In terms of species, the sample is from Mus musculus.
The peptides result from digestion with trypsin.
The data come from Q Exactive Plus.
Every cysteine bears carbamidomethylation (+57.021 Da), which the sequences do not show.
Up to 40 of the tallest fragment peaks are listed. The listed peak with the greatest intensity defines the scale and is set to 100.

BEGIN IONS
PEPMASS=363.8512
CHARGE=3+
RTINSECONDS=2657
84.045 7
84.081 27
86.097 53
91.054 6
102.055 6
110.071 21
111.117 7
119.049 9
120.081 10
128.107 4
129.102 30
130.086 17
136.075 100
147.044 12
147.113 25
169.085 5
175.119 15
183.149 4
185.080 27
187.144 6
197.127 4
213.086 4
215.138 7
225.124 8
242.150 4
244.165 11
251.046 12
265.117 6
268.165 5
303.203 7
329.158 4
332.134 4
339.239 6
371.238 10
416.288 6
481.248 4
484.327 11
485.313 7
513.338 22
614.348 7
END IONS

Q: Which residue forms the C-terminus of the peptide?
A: Lysine [K].

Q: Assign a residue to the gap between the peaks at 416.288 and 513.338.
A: Spacing 97.050 -> proline (P), residue mass 97.053.

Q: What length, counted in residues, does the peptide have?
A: The peptide has 9 residues.

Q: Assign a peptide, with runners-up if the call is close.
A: YEM[+15.9949]HPLGVK (near certain, 99%)

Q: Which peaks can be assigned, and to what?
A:
84.045  immonium E-18
84.081  immonium K-17
86.097  immonium L/I
102.055  immonium E
110.071  immonium H
129.102  y1-18
130.086  y1-17
136.075  immonium Y
147.113  y1
265.117  a2
268.165  internal PLG
303.203  y3
416.288  y4
513.338  y5

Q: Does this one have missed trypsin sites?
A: None present.

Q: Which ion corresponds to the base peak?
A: m/z 136.075 represents immonium Y, namely the immonium ion of tyrosine.

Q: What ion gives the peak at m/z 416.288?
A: m/z 416.288 is assigned as y4, that is, the last 4 residues (LGVK), charge 1+.

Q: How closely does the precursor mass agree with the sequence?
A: Compared with the calculated m/z (363.8514), the error amounts to -0.6 ppm.